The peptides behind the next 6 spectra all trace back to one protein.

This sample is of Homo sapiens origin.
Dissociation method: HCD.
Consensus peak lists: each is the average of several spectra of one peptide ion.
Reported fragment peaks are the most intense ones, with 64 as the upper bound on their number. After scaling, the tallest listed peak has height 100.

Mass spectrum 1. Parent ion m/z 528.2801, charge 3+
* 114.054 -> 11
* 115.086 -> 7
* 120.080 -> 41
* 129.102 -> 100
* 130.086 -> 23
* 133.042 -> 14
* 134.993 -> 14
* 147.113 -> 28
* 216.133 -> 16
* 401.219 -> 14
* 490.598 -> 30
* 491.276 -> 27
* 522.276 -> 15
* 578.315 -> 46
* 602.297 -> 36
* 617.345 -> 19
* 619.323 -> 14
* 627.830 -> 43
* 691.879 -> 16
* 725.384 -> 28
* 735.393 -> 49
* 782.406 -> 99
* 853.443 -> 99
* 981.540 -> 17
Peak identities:
- 114.054: b1
- 120.080: imm F
- 129.102: y1-18
- 130.086: y1-17
- 133.042: imm C(cam)
- 147.113: y1
- 216.133: int(SK)
- 401.219: b7^2
- 490.598: y14^3
- 522.276: precursor-18^3
- 578.315: y6
- 602.297: b5
- 627.830: y12^2
- 691.879: y13^2
- 725.384: y7
- 735.393: y14^2
- 782.406: y8
- 853.443: y9
- 981.540: y10
Assignment: [Acetyl]-ASKC[Carbamidomethyl]LKAGFSSGSLK
Match probability: 99%
Other possibilities: nothing close

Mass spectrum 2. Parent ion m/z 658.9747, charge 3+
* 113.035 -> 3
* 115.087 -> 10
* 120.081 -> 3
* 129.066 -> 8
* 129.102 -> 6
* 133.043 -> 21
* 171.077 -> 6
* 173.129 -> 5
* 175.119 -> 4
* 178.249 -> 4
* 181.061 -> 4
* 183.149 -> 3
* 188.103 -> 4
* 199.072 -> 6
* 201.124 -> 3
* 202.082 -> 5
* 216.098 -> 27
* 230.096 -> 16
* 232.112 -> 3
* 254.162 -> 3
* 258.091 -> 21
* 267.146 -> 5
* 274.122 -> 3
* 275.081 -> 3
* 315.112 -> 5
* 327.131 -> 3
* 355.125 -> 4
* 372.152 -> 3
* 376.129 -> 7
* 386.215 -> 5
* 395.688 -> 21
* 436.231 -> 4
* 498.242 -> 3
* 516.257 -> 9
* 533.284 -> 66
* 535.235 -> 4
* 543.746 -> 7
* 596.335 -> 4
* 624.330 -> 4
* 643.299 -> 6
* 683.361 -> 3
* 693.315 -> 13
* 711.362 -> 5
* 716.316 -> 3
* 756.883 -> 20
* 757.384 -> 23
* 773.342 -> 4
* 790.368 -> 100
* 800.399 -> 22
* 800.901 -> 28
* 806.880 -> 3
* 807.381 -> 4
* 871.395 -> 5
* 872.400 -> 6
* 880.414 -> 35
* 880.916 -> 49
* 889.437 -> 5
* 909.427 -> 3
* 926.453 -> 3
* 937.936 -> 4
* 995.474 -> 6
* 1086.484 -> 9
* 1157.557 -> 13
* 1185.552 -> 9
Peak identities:
- 120.081: imm F
- 133.043: imm C(cam)
- 188.103: a2
- 199.072: b2-17
- 216.098: b2
- 230.096: int(PC[Carbamidomethyl]-28)
- 254.162: int(PR)
- 258.091: int(PC[Carbamidomethyl])
- 267.146: y5^2
- 274.122: int(IC[Carbamidomethyl])
- 275.081: int(NC[Carbamidomethyl])
- 315.112: int(C[Carbamidomethyl]PG)
- 376.129: b3
- 395.688: y7^2
- 436.231: y4
- 516.257: y5-17
- 533.284: y5
- 535.235: b9-17^2
- 543.746: b9^2
- 624.330: int(PRPIC[Carbamidomethyl])
- 693.315: y6
- 716.316: b6
- 756.883: y13^2
- 757.384: y13^2 iso1
- 773.342: y7-17
- 790.368: y7
- 800.399: y14^2
- 800.901: y14^2 iso1
- 880.414: y15^2
- 880.916: y15^2 iso1
- 889.437: y8
- 909.427: b8-17
- 926.453: b8
- 1086.484: b9
- 1157.557: a10
- 1185.552: b10
Assignment: TNC[Carbamidomethyl]SPRPIC[Carbamidomethyl]VPC[Carbamidomethyl]PGGRF
Match probability: 99%
Other possibilities: nothing close

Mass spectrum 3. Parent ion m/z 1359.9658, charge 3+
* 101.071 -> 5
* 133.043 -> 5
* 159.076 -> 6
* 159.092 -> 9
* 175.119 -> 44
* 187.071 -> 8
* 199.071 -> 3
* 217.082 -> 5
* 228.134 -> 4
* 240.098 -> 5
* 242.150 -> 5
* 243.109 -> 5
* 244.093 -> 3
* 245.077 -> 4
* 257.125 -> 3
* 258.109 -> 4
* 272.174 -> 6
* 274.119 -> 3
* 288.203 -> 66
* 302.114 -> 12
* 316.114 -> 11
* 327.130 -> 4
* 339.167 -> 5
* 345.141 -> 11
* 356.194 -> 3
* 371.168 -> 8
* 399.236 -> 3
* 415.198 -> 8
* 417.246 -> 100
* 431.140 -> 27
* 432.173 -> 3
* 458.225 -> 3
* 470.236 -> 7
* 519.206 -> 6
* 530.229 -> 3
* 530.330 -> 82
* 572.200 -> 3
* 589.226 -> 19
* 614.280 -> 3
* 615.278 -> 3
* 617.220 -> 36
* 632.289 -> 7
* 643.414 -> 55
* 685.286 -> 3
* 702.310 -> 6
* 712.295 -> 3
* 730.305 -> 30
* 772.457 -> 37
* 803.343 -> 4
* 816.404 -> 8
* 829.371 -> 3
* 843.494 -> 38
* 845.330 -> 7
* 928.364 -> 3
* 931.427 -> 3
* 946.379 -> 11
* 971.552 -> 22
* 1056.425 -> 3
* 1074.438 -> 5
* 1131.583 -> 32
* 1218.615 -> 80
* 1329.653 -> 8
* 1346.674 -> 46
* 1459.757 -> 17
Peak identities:
- 101.071: imm Q
- 133.043: imm C(cam)
- 159.076: a2
- 159.092: imm W
- 175.119: y1
- 187.071: b2
- 199.071: int(DT-18)
- 217.082: int(DT)
- 228.134: int(LN)
- 240.098: int(EQ-18)
- 242.150: int(QL)
- 243.109: int(NQ)
- 245.077: int(ED)
- 257.125: int(QQ)
- 258.109: int(EQ)
- 274.119: int(DW-28)
- 288.203: y2
- 302.114: int(DW)
- 316.114: b3
- 327.130: int(DTQ-18)
- 345.141: int(DTQ)
- 356.194: int(LNQ)
- 371.168: int(NQQ)
- 399.236: y3-18
- 415.198: int(DWL)
- 417.246: y3
- 431.140: b4
- 432.173: int(DTQS)
- 458.225: int(LDTQ)
- 470.236: int(NQQV)
- 530.229: int(DWLD)
- 530.330: y4
- 589.226: a5
- 617.220: b5
- 643.414: y5
- 702.310: a6
- 712.295: b6-18
- 730.305: b6
- 772.457: y6
- 843.494: y7
- 845.330: b7
- 928.364: b8-18
- 946.379: b8
- 971.552: y8
- 1056.425: b9-18
- 1074.438: b9
- 1131.583: y9
- 1218.615: y10
- 1329.653: y11-17
- 1346.674: y11
- 1459.757: y12
Assignment: DAEDWLDTQSEELNQQVVSSSEQLQSC[Carbamidomethyl]QAEIIELR
Match probability: 99%
Other possibilities: nothing close

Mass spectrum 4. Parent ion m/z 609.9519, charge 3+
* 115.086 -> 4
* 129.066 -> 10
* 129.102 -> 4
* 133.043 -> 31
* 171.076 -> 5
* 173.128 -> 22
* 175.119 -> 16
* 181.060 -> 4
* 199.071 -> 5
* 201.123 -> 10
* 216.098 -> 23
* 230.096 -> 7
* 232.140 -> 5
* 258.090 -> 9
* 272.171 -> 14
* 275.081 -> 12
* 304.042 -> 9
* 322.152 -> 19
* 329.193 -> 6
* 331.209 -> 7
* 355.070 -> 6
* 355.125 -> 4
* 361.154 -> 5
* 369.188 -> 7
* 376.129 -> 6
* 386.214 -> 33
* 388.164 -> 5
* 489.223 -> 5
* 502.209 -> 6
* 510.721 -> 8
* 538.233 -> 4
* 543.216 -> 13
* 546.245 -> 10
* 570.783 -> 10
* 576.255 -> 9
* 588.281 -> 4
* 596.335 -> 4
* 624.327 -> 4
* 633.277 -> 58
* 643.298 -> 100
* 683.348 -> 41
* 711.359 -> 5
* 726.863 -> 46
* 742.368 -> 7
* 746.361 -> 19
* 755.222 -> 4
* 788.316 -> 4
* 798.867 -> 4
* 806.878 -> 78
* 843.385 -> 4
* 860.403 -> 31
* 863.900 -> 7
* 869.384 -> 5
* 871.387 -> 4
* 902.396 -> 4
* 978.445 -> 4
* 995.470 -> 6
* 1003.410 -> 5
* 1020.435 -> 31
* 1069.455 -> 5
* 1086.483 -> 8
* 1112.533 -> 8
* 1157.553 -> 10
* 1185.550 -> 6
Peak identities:
- 133.043: imm C(cam)
- 175.119: y1
- 199.071: b2-17
- 216.098: b2
- 230.096: int(PC[Carbamidomethyl]-28)
- 232.140: y2
- 258.090: int(PC[Carbamidomethyl])
- 275.081: int(NC[Carbamidomethyl])
- 322.152: y6^2
- 369.188: y4-17
- 376.129: b3
- 386.214: y4
- 546.245: y5
- 624.327: int(PRPIC[Carbamidomethyl])
- 643.298: y6
- 683.348: y12^2
- 726.863: y13^2
- 742.368: y7
- 806.878: y14^2
- 863.900: y15^2
- 902.396: y8
- 1069.455: b9-17
- 1086.483: b9
- 1112.533: y10
- 1157.553: a10
- 1185.550: b10
Assignment: TNC[Carbamidomethyl]SPRPIC[Carbamidomethyl]VPC[Carbamidomethyl]PGGR
Match probability: 99%
Other possibilities: nothing close

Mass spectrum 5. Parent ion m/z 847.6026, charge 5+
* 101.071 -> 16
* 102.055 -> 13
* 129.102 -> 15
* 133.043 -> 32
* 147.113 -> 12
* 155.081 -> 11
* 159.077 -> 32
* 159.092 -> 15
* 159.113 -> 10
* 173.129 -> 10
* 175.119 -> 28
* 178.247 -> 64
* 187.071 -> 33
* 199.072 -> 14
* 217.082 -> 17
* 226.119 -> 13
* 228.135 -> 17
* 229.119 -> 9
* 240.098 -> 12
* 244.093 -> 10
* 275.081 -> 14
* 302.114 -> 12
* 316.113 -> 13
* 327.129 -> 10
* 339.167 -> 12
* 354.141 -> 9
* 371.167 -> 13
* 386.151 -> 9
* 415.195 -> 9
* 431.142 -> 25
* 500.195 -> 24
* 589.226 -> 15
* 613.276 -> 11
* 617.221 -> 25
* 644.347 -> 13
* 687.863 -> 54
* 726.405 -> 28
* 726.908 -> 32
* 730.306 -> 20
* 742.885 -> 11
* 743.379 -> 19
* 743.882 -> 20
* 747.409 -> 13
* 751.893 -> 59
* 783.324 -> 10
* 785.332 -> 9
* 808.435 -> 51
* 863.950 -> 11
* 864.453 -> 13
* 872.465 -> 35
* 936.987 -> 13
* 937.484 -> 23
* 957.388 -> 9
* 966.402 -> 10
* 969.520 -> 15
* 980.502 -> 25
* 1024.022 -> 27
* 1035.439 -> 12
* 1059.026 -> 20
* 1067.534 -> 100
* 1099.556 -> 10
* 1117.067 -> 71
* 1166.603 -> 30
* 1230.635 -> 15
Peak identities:
- 101.071: imm Q
- 102.055: imm E
- 133.043: imm C(cam)
- 159.077: a2
- 159.092: imm W
- 175.119: y1
- 187.071: b2
- 199.072: int(DT-18)
- 217.082: int(DT)
- 228.135: int(LN)
- 229.119: int(LD)
- 302.114: int(DW)
- 316.113: b3
- 371.167: int(NQQ)
- 415.195: int(DWL)
- 431.142: b4
- 589.226: a5
- 617.221: b5
- 644.347: y10^2
- 687.863: y11^2
- 730.306: b6
- 742.885: y12-18^2
- 743.379: y12-17^2
- 743.882: y12-17^2 iso1
- 751.893: y12^2
- 808.435: y13^2
- 863.950: y14-17^2
- 864.453: y14-17^2 iso1
- 872.465: y14^2
- 936.987: y15^2
- 937.484: y15^2 iso1
- 980.502: y16^2
- 1024.022: y17^2
- 1059.026: y18-17^2
- 1067.534: y18^2
- 1117.067: y19^2
- 1166.603: y20^2
- 1230.635: y21^2
Assignment: DAEDWLDTQSEELNQQVVSSSEQLQSC[Carbamidomethyl]QAEIIELRR
Match probability: 99%
Other possibilities: nothing close

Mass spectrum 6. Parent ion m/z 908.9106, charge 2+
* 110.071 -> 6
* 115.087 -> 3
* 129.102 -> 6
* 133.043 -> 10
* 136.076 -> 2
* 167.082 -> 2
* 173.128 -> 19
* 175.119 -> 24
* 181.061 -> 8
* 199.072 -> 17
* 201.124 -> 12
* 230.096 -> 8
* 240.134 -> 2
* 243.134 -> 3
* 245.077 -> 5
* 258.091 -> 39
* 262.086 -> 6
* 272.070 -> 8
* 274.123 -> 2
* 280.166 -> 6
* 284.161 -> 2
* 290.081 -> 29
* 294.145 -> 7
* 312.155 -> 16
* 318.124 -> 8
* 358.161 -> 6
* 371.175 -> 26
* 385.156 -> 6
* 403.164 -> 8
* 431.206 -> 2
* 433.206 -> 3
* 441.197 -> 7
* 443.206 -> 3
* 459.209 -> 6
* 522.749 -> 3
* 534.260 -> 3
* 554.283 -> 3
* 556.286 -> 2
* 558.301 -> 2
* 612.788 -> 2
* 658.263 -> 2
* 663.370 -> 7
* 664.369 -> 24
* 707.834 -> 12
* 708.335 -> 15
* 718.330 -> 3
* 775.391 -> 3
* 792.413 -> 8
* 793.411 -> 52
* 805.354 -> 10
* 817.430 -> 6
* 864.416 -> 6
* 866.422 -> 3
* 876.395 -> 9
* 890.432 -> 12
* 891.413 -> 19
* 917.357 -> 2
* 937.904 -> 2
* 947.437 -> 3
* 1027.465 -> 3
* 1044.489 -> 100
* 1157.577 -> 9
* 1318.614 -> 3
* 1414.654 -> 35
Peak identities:
- 133.043: imm C(cam)
- 175.119: y1
- 240.134: int(PAA)
- 262.086: a2
- 272.070: b2-18
- 290.081: b2
- 371.175: int(C[Carbamidomethyl]LP)
- 385.156: b3-18
- 403.164: b3
- 522.749: y11^2
- 558.301: y6
- 707.834: y14^2
- 708.335: y14^2 iso1
- 718.330: y7
- 876.395: y9
- 947.437: y10
- 1027.465: y11-17
- 1044.489: y11
- 1157.577: y12
- 1414.654: y14
Assignment: [Acetyl]-SC[Carbamidomethyl]LPC[Carbamidomethyl]LPAASC[Carbamidomethyl]GPSAAR
Match probability: 99%
Other possibilities: nothing close

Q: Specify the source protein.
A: Keratin, type I cuticular Ha5 (KRT35, Q92764).

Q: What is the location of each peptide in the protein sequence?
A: ASKCLKAGFSSGSLK (2-16), DAEDWLDTQSEELNQQVVSSSEQLQSCQAEIIELR (283-317), DAEDWLDTQSEELNQQVVSSSEQLQSCQAEIIELRR (283-318), SCLPCLPAASCGPSAAR (422-438), TNCSPRPICVPCPGGR (439-454), TNCSPRPICVPCPGGRF (439-455).

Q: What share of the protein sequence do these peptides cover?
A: Of the 455 residues in the protein, the peptides cover 85, or 19%.